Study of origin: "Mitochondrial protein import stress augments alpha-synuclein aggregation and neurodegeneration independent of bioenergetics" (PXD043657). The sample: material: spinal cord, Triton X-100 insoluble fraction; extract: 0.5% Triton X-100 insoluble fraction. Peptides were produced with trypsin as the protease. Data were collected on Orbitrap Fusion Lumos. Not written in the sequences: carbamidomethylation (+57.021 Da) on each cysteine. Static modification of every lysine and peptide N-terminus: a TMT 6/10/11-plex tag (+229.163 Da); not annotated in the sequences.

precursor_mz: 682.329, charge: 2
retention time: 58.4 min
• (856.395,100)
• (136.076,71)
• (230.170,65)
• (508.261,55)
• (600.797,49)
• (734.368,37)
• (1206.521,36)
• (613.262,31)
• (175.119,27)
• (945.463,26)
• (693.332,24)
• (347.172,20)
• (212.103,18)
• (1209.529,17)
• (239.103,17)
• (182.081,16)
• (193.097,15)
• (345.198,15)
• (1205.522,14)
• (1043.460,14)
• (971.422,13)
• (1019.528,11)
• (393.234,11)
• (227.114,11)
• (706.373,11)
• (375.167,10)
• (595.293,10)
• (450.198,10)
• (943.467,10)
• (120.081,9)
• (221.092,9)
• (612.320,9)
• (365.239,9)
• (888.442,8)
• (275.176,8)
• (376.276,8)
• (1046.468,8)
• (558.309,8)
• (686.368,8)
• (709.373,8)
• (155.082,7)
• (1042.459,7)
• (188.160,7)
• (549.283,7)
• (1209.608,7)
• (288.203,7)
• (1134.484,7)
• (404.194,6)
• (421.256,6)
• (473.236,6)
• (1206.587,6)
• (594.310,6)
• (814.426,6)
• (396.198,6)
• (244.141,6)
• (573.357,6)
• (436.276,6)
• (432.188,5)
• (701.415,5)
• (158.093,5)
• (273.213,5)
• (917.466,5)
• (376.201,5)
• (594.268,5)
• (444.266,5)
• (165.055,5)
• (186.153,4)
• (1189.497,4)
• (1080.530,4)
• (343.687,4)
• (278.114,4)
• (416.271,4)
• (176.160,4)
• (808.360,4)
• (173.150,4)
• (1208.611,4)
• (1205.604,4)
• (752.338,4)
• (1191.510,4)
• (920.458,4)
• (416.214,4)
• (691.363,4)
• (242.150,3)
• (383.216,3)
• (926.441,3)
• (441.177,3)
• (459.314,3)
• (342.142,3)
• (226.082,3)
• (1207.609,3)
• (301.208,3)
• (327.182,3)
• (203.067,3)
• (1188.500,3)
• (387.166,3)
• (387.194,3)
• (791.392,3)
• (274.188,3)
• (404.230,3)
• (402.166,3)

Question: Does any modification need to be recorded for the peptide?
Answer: None.

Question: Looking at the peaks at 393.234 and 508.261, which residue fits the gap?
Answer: Observed 115.027, residue mass 115.027, matched to aspartate (D).

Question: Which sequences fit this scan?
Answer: YDSRPGGYGY (confidence 0.99)

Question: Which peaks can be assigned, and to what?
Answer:
- imm Y, 136.076
- y(1), 182.081
- internal PGG, 212.103
- y(2)-H2O, 221.092
- whole tag, 230.170
- y(2), 239.103
- internal GGY, 278.114
- a(1), 365.239
- internal PGGY, 375.167
- b(1), 393.234
- y(3), 402.166
- b(5)-NH3++, 416.214
- internal PGGYG, 432.188
- y(4)-H2O, 441.177
- b(7)-NH3++, 473.236
- b(2), 508.261
- b(3), 595.293
- y(6), 613.262
- b(4)-NH3, 734.368
- y(7)-NH3, 752.338
- y(8), 856.395
- b(6)-NH3, 888.442
- b(7)-NH3, 945.463
- y(9), 971.422